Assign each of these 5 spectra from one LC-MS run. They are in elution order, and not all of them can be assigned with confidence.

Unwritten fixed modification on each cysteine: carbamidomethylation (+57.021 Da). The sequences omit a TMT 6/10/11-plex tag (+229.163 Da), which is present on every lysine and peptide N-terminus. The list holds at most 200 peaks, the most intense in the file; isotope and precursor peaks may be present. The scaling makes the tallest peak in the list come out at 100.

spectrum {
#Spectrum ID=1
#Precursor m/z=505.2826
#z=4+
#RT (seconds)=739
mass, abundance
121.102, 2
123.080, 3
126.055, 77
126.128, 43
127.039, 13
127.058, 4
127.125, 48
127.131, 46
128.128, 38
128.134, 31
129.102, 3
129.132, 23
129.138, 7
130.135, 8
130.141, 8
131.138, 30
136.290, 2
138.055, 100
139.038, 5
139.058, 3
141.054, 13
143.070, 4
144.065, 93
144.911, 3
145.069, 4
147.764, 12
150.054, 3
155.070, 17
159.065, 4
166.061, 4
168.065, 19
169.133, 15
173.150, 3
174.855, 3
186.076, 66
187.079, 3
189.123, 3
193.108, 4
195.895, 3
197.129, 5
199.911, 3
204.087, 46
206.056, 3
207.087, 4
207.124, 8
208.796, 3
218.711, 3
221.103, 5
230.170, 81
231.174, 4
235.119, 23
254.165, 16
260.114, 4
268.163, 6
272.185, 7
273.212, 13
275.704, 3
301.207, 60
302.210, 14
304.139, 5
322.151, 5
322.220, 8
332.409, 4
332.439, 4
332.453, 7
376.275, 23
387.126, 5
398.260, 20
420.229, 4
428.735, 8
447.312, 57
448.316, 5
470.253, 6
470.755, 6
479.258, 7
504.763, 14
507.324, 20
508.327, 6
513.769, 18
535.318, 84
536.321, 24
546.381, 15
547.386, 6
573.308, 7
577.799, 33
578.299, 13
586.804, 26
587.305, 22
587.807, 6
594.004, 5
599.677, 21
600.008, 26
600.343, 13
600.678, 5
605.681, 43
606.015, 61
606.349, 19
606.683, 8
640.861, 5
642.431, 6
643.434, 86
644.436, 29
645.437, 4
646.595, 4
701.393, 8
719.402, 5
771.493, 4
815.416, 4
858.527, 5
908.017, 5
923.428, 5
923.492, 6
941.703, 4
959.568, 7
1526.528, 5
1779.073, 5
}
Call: APHPSHTSQPVAK + O-linked sugar of composition HexNAc1 (+203.079 Da) (site open)
How sure: 90%
Next best: -
Peak identities: 126.128 is tag reporter; 127.125 is tag reporter; 127.131 is tag reporter; 128.128 is tag reporter; 128.134 is tag reporter; 129.132 is tag reporter; 129.138 is tag reporter; 130.135 is tag reporter; 130.141 is tag reporter; 131.138 is tag reporter; 138.055 is HexNAc fragment oxonium; 139.058 is HexNAc fragment oxonium iso1; 144.065 is HexNAc fragment oxonium; 145.069 is HexNAc fragment oxonium iso1; 168.065 is HexNAc-2H2O oxonium; 169.133 is internal-PV-CO; 186.076 is HexNAc-H2O oxonium; 187.079 is HexNAc-H2O oxonium iso1; 197.129 is internal-PV; 204.087 is HexNAc oxonium; 207.124 is internal-PH-CO; 230.170 is intact tag; 231.174 is intact tag iso1; 235.119 is internal-PH; 268.163 is b3++; 273.212 is a1; 301.207 is b1; 302.210 is b1 iso1; 304.139 is internal-HPS-H2O; 322.151 is internal-HPS; 322.220 is y4++; 376.275 is y1; 398.260 is b2; 428.735 is b6++; 447.312 is y2; 448.316 is y2 iso1; 470.253 is b7-H2O++; 470.755 is b7-H2O++ iso1; 479.258 is b7++; 507.324 is a3; 508.327 is a3 iso1; 513.769 is b8-H2O++; 535.318 is b3; 536.321 is b3 iso1; 546.381 is y3; 547.386 is y3 iso1; 577.799 is b9-H2O++; 578.299 is b9-H2O++ iso1; 586.804 is b9++; 587.305 is b9++ iso1; 587.807 is b9++ iso2; 605.681 is Y0+++; 606.015 is Y0+++ iso1; 606.349 is Y0+++ iso2; 606.683 is Y0+++ iso3; 640.861 is y10++; 643.434 is y4; 644.436 is y4 iso1; 645.437 is y4 iso2; 701.393 is b5-H2O; 719.402 is b5; 771.493 is y5; 858.527 is y6; 908.017 is Y0++; 959.568 is y7

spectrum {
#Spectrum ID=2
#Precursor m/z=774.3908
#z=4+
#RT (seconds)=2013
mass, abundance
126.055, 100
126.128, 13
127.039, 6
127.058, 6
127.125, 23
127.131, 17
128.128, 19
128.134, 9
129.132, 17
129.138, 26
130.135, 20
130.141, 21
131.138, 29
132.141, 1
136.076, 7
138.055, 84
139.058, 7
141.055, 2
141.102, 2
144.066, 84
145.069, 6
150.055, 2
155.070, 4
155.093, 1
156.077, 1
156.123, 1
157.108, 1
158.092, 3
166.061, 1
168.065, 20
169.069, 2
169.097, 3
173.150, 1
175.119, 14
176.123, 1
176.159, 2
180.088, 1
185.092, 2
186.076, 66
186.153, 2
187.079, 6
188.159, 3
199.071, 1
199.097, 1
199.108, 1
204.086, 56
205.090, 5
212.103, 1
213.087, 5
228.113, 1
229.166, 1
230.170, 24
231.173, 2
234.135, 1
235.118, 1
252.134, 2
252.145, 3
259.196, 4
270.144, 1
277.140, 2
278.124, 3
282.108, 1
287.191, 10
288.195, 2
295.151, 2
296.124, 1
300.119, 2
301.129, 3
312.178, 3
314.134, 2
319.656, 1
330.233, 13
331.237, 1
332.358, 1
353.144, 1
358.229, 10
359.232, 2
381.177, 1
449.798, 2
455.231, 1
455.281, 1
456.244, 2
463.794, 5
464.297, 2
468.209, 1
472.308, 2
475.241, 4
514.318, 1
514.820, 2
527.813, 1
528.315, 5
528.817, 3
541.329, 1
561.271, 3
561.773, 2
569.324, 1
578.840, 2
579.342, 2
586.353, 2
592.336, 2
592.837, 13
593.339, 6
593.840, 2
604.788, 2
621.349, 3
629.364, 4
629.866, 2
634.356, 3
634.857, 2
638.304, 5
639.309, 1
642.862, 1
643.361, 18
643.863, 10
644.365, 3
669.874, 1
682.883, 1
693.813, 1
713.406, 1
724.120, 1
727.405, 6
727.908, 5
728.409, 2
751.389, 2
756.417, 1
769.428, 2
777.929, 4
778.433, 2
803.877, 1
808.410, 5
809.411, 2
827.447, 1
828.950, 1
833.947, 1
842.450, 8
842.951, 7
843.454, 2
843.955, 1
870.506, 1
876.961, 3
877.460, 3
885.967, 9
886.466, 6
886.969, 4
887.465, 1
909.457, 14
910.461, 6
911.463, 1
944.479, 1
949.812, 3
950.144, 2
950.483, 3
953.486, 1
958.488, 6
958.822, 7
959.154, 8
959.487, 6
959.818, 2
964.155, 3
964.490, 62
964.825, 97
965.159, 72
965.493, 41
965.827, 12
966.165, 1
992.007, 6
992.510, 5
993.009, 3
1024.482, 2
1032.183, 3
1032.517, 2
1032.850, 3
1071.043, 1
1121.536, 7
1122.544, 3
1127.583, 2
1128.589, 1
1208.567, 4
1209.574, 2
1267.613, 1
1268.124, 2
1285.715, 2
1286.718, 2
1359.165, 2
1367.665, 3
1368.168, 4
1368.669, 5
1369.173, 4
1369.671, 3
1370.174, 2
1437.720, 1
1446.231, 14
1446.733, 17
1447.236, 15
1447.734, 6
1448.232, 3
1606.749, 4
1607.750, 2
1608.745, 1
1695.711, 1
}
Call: GAPNKEETPATESPDTGLYYHR with O-linked sugar of composition HexNAc1 (+203.079 Da) (unlocalised)
How sure: 90%
Next best: -
Peak identities: 126.128 is tag reporter; 127.125 is tag reporter; 127.131 is tag reporter; 128.128 is tag reporter; 128.134 is tag reporter; 129.132 is tag reporter; 129.138 is tag reporter; 130.135 is tag reporter; 130.141 is tag reporter; 131.138 is tag reporter; 132.141 is tag reporter iso1; 136.076 is Imm-Y; 138.055 is HexNAc fragment oxonium; 139.058 is HexNAc fragment oxonium iso1; 141.102 is internal-AP-CO; 144.066 is HexNAc fragment oxonium; 145.069 is HexNAc fragment oxonium iso1; 157.108 is y1-H2O; 158.092 is y1-NH3; 168.065 is HexNAc-2H2O oxonium; 169.069 is HexNAc-2H2O oxonium iso1; 169.097 is internal-AP; 175.119 is y1; 176.123 is y1 iso1; 185.092 is internal-SP; 186.076 is HexNAc-H2O oxonium; 187.079 is HexNAc-H2O oxonium iso1; 199.108 is internal-TP; 204.086 is HexNAc oxonium; 205.090 is HexNAc oxonium iso1; 212.103 is internal-PN; 213.087 is internal-PD; 230.170 is intact tag; 231.173 is intact tag iso1; 259.196 is a1; 270.144 is y6+++; 282.108 is internal-SPD-H2O; 287.191 is b1; 288.195 is b1 iso1; 295.151 is y2-NH3; 296.124 is internal-ESP-H2O; 300.119 is internal-SPD; 301.129 is internal-YH; 312.178 is y2; 314.134 is internal-ESP; 330.233 is a2; 331.237 is a2 iso1; 358.229 is b2; 359.232 is b2 iso1; 455.231 is y7++; 463.794 is b5++; 464.297 is b5++ iso1; 472.308 is internal-NK; 475.241 is y3; 528.315 is b6++; 528.817 is b6++ iso1; 561.271 is y9++; 561.773 is y9++ iso1; 592.837 is b7++; 593.339 is b7++ iso1; 593.840 is b7++ iso2; 604.788 is y10++; 634.356 is b8-H2O++; 634.857 is b8-H2O++ iso1; 638.304 is y4; 639.309 is y4 iso1; 643.361 is b8++; 643.863 is b8++ iso1; 644.365 is b8++ iso2; 727.405 is b10++; 727.908 is b10++ iso1; 728.409 is b10++ iso2; 751.389 is y5; 777.929 is b11++; 778.433 is b11++ iso1; 808.410 is y6; 809.411 is y6 iso1; 827.447 is internal-PNKEE; 842.450 is b12++; 842.951 is b12++ iso1; 843.454 is b12++ iso2; 843.955 is b12++ iso3; 876.961 is b13-H2O++; 877.460 is b13-H2O++ iso1; 885.967 is b13++; 886.466 is b13++ iso1; 886.969 is b13++ iso2; 887.465 is b13++ iso3; 909.457 is y7; 910.461 is y7 iso1; 911.463 is y7 iso2; 964.490 is Y0+++; 964.825 is Y0+++ iso1; 965.159 is Y0+++ iso2; 965.493 is Y0+++ iso3; 992.007 is b15++; 992.510 is b15++ iso1; 993.009 is b15++ iso2; 1024.482 is y8; 1032.183 is Y1+++; 1032.517 is Y1+++ iso1; 1032.850 is Y1+++ iso2; 1121.536 is y9; 1122.544 is y9 iso1; 1127.583 is b18++; 1208.567 is y10; 1209.574 is y10 iso1; 1285.715 is b8; 1286.718 is b8 iso1; 1359.165 is b21++; 1446.231 is Y0++; 1446.733 is Y0++ iso1; 1447.236 is Y0++ iso2; 1447.734 is Y0++ iso3; 1606.749 is y14; 1607.750 is y14 iso1; 1608.745 is y14 iso2

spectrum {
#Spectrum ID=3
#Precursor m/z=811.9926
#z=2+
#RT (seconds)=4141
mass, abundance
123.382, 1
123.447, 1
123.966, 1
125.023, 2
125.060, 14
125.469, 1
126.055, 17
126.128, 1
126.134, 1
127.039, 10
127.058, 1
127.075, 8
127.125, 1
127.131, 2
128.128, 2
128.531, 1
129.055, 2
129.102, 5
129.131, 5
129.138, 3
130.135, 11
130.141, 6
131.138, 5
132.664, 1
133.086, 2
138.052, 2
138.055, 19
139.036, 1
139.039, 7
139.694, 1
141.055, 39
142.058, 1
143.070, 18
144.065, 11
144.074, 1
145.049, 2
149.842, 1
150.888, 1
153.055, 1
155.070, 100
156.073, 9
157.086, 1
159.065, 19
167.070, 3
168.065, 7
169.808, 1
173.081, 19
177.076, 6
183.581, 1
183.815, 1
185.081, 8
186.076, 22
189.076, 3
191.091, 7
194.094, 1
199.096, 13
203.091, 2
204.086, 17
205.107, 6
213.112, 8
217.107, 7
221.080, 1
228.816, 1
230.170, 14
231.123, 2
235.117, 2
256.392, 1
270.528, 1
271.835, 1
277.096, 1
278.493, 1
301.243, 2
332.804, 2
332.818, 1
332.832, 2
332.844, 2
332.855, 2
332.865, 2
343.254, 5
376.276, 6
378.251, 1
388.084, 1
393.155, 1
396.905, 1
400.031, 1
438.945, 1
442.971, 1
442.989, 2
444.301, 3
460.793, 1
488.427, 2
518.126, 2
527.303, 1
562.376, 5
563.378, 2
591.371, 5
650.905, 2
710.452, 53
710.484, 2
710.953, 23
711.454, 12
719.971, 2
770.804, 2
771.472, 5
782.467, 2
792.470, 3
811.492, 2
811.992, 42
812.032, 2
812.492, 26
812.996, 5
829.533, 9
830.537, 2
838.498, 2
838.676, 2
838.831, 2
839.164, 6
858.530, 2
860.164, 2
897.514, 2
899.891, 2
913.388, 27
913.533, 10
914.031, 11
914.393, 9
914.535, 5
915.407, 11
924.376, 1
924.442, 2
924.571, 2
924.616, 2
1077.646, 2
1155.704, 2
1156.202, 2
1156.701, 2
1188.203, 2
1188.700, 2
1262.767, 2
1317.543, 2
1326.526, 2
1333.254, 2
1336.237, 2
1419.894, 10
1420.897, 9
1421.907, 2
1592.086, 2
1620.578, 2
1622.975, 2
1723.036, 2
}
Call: LTFPAVSVK plus O-linked sugar of composition HexNAc1 (+203.079 Da), site not determined
How sure: 90%
Next best: -
Peak identities: 126.128 is tag reporter; 126.134 is tag reporter; 127.125 is tag reporter; 127.131 is tag reporter; 128.128 is tag reporter; 129.131 is tag reporter; 129.138 is tag reporter; 130.135 is tag reporter; 130.141 is tag reporter; 131.138 is tag reporter; 138.055 is HexNAc fragment oxonium; 144.065 is HexNAc fragment oxonium; 168.065 is HexNAc-2H2O oxonium; 186.076 is HexNAc-H2O oxonium; 204.086 is HexNAc oxonium; 230.170 is intact tag; 343.254 is b1; 376.276 is y1; 444.301 is b2; 562.376 is y3; 563.378 is y3 iso1; 591.371 is b3; 710.452 is Y0++; 710.953 is Y0++ iso1; 711.454 is Y0++ iso2; 811.992 is parent++; 812.492 is parent++ iso1; 812.996 is parent++ iso2; 829.533 is y6; 830.537 is a6; 858.530 is b6; 1077.646 is y8; 1419.894 is Y0; 1420.897 is Y0 iso1; 1421.907 is Y0 iso2; 1622.975 is Y1

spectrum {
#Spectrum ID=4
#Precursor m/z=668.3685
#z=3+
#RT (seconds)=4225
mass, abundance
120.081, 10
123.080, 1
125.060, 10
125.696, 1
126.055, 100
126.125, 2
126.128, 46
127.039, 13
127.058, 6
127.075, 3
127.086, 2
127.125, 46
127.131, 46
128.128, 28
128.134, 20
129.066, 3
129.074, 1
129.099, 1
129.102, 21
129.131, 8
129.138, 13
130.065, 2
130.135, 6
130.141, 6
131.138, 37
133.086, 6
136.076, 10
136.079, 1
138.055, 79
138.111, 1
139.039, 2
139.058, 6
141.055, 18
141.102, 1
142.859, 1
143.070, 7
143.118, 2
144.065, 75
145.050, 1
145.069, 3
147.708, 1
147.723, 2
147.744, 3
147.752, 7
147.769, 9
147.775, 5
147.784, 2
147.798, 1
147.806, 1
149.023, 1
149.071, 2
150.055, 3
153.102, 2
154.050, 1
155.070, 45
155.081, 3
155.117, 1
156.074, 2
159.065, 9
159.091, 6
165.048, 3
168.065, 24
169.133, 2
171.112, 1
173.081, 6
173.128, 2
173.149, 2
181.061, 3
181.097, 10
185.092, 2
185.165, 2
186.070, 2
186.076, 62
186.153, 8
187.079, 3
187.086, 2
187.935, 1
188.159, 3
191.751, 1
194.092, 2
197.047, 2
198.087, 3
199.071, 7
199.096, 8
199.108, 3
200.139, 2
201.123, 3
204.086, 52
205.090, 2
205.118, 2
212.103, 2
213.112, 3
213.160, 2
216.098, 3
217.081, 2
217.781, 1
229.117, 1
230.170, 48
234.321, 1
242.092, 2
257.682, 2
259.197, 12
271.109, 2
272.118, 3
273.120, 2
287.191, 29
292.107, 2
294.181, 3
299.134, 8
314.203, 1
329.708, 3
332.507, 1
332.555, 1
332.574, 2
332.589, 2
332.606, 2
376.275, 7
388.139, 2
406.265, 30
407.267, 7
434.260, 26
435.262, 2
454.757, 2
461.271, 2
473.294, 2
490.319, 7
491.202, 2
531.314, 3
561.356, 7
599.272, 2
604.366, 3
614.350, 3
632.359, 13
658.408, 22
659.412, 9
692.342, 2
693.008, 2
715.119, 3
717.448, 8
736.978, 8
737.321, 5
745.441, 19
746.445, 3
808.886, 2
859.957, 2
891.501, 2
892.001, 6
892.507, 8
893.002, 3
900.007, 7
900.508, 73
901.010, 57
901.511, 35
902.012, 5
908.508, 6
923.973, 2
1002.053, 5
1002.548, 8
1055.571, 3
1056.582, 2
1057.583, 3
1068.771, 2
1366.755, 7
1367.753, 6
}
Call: GFPTIYFSPANK, carrying O-linked sugar of composition HexNAc1 (+203.079 Da) at an undetermined site
How sure: 90%
Next best: -
Peak identities: 120.081 is Imm-F; 126.125 is tag reporter; 126.128 is tag reporter; 127.125 is tag reporter; 127.131 is tag reporter; 128.128 is tag reporter; 128.134 is tag reporter; 129.131 is tag reporter; 129.138 is tag reporter; 130.135 is tag reporter; 130.141 is tag reporter; 131.138 is tag reporter; 136.076 is Imm-Y; 138.055 is HexNAc fragment oxonium; 139.058 is HexNAc fragment oxonium iso1; 144.065 is HexNAc fragment oxonium; 145.069 is HexNAc fragment oxonium iso1; 168.065 is HexNAc-2H2O oxonium; 171.112 is internal-PT-CO; 181.097 is internal-PT-H2O; 185.092 is internal-SP; 186.076 is HexNAc-H2O oxonium; 187.079 is HexNAc-H2O oxonium iso1; 199.108 is internal-PT; 204.086 is HexNAc oxonium; 205.090 is HexNAc oxonium iso1; 230.170 is intact tag; 259.197 is a1; 287.191 is b1; 329.708 is y4++; 376.275 is y1; 406.265 is a2; 407.267 is a2 iso1; 434.260 is b2; 435.262 is b2 iso1; 473.294 is y2-NH3; 490.319 is y2; 531.314 is b3; 561.356 is y3; 604.366 is a4; 614.350 is b4-H2O; 632.359 is b4; 658.408 is y4; 659.412 is y4 iso1; 717.448 is a5; 745.441 is b5; 746.445 is b5 iso1; 892.507 is y6; 900.508 is Y0++; 901.010 is Y0++ iso1; 901.511 is Y0++ iso2; 902.012 is Y0++ iso3; 908.508 is b6; 1002.053 is Y1++; 1002.548 is Y1++ iso1; 1055.571 is b7; 1056.582 is b7 iso1; 1057.583 is b7 iso2; 1366.755 is y10; 1367.753 is y10 iso1

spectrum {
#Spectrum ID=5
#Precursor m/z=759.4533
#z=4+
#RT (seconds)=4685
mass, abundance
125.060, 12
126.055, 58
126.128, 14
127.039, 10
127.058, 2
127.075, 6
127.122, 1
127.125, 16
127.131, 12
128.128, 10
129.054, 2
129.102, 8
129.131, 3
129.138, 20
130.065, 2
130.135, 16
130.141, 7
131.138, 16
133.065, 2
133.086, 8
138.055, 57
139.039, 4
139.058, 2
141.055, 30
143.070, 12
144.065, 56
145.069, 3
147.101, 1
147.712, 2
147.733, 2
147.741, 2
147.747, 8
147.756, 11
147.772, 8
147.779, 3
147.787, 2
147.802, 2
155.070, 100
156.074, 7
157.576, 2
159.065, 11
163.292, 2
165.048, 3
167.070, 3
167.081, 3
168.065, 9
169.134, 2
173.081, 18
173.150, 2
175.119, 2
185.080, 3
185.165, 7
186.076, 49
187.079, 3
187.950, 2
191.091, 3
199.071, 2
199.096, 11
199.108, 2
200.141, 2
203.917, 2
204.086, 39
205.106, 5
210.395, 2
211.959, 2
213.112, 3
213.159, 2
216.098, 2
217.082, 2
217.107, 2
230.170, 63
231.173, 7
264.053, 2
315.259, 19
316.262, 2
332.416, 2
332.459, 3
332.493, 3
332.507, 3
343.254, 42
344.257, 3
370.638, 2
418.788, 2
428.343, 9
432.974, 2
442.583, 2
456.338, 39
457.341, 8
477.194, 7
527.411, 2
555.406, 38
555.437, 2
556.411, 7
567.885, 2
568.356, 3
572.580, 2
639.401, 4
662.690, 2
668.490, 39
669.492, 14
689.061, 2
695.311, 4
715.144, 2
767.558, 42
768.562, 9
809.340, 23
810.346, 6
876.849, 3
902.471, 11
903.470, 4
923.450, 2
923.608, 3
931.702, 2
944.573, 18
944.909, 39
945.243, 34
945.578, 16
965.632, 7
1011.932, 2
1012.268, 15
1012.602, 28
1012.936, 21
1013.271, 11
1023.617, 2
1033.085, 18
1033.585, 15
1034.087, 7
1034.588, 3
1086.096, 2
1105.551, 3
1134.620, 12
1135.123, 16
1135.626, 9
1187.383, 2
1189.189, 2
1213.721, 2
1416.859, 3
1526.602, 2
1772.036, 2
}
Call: not identified

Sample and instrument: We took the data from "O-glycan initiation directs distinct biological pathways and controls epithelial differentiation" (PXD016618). Sample organism: Homo sapiens. Sample details: run type: fraction series; strain: HaCaT; material: keratinocyte cell line; extract: Jacalin lectin enriched desialylated O-glycopeptides; method: TMT10plex, Orbitrap Fusion, HCD/ETD; mixed conditions: wild type, GALNT1 knockout, GALNT2 knockout, GALNT3 knockout (three clones each); fraction: high pH fraction 8. The proteins had been digested by trypsin.